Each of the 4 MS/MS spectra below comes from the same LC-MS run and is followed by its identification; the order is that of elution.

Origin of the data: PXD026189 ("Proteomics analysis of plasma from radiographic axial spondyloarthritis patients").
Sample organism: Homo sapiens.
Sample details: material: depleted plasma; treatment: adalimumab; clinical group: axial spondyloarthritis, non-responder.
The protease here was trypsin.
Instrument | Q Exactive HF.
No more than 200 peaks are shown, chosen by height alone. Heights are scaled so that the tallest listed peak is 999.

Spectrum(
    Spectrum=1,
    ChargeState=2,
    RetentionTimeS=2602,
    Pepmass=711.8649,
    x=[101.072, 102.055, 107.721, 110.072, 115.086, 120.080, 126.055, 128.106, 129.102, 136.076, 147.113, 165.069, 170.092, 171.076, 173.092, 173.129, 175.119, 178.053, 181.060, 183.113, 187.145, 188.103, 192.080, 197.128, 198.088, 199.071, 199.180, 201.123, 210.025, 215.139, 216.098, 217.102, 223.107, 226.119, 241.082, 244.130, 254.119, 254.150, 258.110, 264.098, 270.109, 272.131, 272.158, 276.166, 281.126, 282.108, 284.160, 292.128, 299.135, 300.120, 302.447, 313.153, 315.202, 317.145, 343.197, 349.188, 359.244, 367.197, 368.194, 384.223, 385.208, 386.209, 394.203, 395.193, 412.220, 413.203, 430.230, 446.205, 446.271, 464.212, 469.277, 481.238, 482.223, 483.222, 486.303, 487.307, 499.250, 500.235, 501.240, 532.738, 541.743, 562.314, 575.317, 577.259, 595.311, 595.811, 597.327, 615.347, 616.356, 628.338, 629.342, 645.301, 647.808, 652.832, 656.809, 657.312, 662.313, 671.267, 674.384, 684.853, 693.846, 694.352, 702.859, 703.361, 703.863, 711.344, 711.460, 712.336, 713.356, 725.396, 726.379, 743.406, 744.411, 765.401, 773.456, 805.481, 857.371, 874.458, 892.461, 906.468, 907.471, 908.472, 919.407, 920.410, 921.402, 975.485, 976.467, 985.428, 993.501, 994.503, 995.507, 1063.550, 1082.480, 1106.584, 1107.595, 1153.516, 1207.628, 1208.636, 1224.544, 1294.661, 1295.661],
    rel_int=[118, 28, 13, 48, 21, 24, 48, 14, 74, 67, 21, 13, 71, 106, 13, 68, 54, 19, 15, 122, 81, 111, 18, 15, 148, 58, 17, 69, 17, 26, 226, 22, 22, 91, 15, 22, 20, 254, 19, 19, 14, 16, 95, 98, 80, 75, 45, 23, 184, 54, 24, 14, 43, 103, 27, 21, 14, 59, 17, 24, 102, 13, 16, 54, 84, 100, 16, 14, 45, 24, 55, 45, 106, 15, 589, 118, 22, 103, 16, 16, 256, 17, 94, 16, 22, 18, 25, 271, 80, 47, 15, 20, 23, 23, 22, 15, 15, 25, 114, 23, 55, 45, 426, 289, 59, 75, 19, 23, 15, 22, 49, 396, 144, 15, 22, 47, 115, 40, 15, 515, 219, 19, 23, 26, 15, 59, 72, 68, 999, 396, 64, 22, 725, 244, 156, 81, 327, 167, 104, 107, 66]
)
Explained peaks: y2 +RT = 276.166; y4 +PL = 486.303; y5 +E = 615.347; y6 +Q = 743.406; y7 +Y = 906.468; y8 +S = 993.501; y9 +L = 1106.584; y10 +T = 1207.628; y11 +S = 1294.661; b2 +QS = 216.098; b3 +T = 317.145; b4 +L = 430.230; y1-H2O = 102.055; y4-NH3 = 469.277; y6-H2O = 725.396; y6-NH3 = 726.379; y8-H2O = 975.485; y8-NH3 = 976.467; y10-H2O(2+) = 595.311; b2-H2O = 198.088; b2-NH3 = 199.071; b3-H2O = 299.135; b3-NH3 = 300.120; b4-H2O = 412.220; b4-NH3 = 413.203; b5-H2O = 499.250; b5-NH3 = 500.235; b6-H2O = 662.313; b8-H2O = 919.407; a1 = 101.072; a2 = 188.103; precursor-H2O(2+) = 702.859; LS-CO internal = 173.129; LS-H2O internal = 183.113; TL-CO internal = 187.145; TL-H2O internal = 197.128; LS internal = 201.123; TL internal = 215.139; QE internal = 258.110; YQ internal = 292.128; Y immonium = 136.076; b2 isotope = 217.102; y4 isotope = 487.307; b5-NH3 isotope = 501.240; y10-H2O(2+) isotope = 595.811; precursor-H2O(2+) isotope = 703.361; precursor-H2O(2+) 2nd isotope = 703.863; y6 isotope = 744.411; y7 isotope = 907.471; y7 2nd isotope = 908.472; b8-H2O isotope = 920.410; y8 isotope = 994.503; y8 2nd isotope = 995.507; y9 isotope = 1107.595; y10 isotope = 1208.636; y11 isotope = 1295.661
Proposed peptide: QSTLSYQEPLRT
Match probability: 0.99

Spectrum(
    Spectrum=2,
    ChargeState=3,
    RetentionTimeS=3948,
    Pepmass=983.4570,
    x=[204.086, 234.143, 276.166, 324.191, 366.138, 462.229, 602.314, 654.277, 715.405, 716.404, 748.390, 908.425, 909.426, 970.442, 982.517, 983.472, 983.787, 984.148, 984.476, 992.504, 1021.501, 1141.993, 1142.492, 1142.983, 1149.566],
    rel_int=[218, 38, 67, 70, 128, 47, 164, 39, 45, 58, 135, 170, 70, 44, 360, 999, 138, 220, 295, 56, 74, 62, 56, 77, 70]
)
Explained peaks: y2 +TR = 276.166; y6 = 748.390; y7 +C[Carbamidomethyl] = 908.425; y8 +I = 1021.501; y9 +Q = 1149.566; y17(2+) = 1141.993; b3 +[Gln->pyro-Glu]-QIV = 324.191; b8 = 992.504; y7 isotope = 909.426; y17(2+) isotope = 1142.492
Proposed peptide: [Gln->pyro-Glu]-QIVVDKYYQENFC[Carbamidomethyl]EQIC[Carbamidomethyl]SKQETR
Match probability: 0.90

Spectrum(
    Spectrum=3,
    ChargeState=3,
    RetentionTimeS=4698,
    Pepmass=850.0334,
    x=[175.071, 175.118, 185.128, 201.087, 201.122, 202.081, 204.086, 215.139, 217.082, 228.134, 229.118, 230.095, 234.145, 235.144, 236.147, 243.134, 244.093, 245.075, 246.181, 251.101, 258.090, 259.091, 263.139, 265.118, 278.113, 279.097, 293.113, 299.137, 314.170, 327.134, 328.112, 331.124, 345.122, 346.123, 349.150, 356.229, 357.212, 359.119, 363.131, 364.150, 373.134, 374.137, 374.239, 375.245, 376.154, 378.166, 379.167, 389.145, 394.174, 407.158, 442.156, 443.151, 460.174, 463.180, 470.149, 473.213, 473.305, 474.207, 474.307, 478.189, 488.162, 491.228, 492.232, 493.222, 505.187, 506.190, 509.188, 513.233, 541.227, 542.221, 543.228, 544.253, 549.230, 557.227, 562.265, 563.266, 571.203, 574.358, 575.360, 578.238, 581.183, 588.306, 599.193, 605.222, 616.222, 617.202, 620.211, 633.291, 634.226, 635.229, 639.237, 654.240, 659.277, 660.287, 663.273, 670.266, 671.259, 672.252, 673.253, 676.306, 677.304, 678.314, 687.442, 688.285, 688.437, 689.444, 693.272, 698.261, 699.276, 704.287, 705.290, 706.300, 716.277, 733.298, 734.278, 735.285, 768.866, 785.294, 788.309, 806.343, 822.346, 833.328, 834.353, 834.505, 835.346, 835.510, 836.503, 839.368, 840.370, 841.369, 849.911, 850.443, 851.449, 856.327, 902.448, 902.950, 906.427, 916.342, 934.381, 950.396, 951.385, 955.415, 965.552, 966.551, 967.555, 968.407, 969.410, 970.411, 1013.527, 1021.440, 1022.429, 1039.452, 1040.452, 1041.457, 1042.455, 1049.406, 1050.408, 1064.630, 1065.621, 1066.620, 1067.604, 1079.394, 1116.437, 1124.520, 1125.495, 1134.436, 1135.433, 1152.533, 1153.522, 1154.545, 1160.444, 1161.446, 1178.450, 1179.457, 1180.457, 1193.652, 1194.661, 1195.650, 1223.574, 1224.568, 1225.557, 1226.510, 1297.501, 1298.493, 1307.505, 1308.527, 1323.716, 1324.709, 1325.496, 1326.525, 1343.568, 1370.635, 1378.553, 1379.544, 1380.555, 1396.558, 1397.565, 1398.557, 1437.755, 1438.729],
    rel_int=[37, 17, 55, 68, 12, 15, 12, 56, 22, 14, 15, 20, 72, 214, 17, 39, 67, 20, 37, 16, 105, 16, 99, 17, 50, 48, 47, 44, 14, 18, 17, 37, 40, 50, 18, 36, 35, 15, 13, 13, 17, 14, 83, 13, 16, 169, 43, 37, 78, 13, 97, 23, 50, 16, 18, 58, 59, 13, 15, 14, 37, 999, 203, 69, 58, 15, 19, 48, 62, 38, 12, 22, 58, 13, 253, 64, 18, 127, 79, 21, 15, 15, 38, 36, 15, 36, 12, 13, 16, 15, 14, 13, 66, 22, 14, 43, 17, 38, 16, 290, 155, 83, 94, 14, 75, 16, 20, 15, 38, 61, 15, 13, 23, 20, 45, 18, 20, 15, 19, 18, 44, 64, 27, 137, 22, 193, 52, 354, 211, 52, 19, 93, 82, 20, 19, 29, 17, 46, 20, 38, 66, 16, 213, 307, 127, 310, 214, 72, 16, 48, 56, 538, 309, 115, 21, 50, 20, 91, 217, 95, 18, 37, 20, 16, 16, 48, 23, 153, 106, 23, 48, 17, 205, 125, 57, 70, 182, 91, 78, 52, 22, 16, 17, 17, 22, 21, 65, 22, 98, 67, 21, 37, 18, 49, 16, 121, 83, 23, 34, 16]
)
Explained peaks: y2 +SK = 234.145; y3 +C[Carbamidomethyl] = 394.174; y4 +P = 491.228; y5 +A = 562.265; y6 +N = 676.306; y7 +Y = 839.368; y8 +E = 968.407; y9 +A = 1039.452; y10 +I = 1152.533; y11 +A = 1223.574; y12 +F = 1370.635; b2 +VY = 263.139; b3 +D = 378.166; b4 +Y = 541.227; b5 +Y = 704.287; b6 +E = 833.328; b7 +T = 934.381; b8 +D = 1049.406; b9 +E = 1178.450; b11 +FA = 1396.558; y4-H2O = 473.213; y4-NH3 = 474.207; y5-H2O = 544.253; y6-NH3 = 659.277; y7-NH3 = 822.346; y8-H2O = 950.396; y8-NH3 = 951.385; y9-H2O = 1021.440; y9-NH3 = 1022.429; b9-H2O = 1160.444; b10-H2O = 1307.505; b11-H2O = 1378.553; a2 = 235.144; a4 = 513.233; AI internal = 185.128; AE internal = 201.087; TD internal = 217.082; PC[Carbamidomethyl]-CO internal = 230.095; DE internal = 245.075; YD-CO internal = 251.101; PC[Carbamidomethyl] internal = 258.090; YE-CO internal = 265.118; YN internal = 278.113; YD internal = 279.097; YE internal = 293.113; YY-CO internal = 299.137; IAE internal = 314.170; YY internal = 327.134; ETD-H2O internal = 328.112; PC[Carbamidomethyl]S internal = 345.122; ETD internal = 346.123; YNA internal = 349.150; AEY internal = 364.150; EYN-H2O internal = 389.145; EYN internal = 407.158; YDY internal = 442.156; DEFA internal = 463.180; AEYN internal = 478.189; YETD internal = 509.188; DYYE internal = 571.203; YDYY internal = 605.222; a2 isotope = 236.147; b3 isotope = 379.167; y4 isotope = 492.232; y5 isotope = 563.266; y6-NH3 isotope = 660.287; y6 isotope = 677.304; b5 isotope = 705.290; b5 2nd isotope = 706.300; y7 isotope = 840.370; y7 2nd isotope = 841.369; y8 isotope = 969.410; y8 2nd isotope = 970.411; y9 isotope = 1040.452; y9 2nd isotope = 1041.457; y9 3rd isotope = 1042.455; b8 isotope = 1050.408; b9-H2O isotope = 1161.446; b9 isotope = 1179.457; b9 2nd isotope = 1180.457; y11 isotope = 1224.568; b11 isotope = 1397.565; b11 2nd isotope = 1398.557
Proposed peptide: VYDYYETDEFAIAEYNAPC[Carbamidomethyl]SK
Match probability: 0.99

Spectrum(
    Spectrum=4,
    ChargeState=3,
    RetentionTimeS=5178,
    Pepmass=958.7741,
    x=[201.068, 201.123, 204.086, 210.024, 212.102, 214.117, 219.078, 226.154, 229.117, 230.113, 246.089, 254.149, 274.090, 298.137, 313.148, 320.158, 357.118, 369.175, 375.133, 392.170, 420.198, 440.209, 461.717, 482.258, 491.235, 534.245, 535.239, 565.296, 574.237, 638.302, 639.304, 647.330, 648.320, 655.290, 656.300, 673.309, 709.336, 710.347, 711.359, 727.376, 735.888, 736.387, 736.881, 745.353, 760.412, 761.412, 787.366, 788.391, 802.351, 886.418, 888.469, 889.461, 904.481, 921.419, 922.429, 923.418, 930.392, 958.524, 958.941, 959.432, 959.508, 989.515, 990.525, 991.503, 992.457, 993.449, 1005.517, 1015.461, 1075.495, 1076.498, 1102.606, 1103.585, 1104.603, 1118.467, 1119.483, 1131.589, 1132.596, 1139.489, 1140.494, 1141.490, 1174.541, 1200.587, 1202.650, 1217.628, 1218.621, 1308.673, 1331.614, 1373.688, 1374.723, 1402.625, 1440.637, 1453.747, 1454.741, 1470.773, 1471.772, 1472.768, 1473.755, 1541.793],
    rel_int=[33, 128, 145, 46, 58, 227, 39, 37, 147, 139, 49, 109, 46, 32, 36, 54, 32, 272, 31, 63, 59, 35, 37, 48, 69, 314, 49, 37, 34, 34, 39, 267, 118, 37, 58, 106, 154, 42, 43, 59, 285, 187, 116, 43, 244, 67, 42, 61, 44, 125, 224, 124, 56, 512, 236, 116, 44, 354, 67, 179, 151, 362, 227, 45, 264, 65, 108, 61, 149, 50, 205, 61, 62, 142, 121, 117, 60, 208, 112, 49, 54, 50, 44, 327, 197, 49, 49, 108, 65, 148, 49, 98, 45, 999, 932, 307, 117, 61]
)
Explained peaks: y3 +C[Carbamidomethyl]GR = 392.170; y4 +V = 491.235; y5 +F = 638.302; y6 +A = 709.336; y8 +PD = 921.419; y9 +A = 992.457; y10 +M[Oxidation] = 1139.489; y13 +DSV = 1440.637; b2 +DI = 229.117; y10-CH4SO = 1075.495; a2 = 201.123; y8 isotope = 922.429; y10-CH4SO isotope = 1076.498; y10 isotope = 1140.494; y10 2nd isotope = 1141.490
Proposed peptide: DIFPNTVFADSNIDSVM[Oxidation]APDAFVC[Carbamidomethyl]GR
Match probability: 0.90